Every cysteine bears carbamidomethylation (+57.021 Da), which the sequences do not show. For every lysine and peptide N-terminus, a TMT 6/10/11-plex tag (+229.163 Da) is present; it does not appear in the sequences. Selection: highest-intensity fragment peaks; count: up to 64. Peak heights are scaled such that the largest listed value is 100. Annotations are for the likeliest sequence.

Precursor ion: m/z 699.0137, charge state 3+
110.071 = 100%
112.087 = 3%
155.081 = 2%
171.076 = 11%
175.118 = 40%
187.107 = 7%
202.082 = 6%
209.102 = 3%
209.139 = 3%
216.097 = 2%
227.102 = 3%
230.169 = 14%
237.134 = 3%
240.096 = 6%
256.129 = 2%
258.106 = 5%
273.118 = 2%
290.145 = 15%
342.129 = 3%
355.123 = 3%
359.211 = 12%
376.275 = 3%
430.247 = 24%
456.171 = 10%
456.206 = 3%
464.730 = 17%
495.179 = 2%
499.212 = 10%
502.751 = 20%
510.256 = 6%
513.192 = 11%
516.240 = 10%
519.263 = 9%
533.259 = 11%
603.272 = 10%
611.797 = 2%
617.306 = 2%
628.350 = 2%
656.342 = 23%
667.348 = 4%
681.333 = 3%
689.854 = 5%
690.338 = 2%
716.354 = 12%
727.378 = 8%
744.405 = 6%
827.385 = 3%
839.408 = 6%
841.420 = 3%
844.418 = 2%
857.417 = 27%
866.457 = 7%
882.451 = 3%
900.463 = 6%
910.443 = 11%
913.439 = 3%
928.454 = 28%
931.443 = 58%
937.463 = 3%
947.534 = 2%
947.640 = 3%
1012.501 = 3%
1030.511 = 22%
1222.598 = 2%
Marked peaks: no ion series assigned
Proposed peptides: no peptide assigned
Precursor neutral mass: 2094.019 Da

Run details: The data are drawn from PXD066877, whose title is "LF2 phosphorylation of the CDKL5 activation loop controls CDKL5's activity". The material is from Chlamydomonas reinhardtii. Conditions of this sample: method: TMT 6-plex, Q Exactive Plus. The proteins were cleaved with trypsin. Fragmentation | HCD.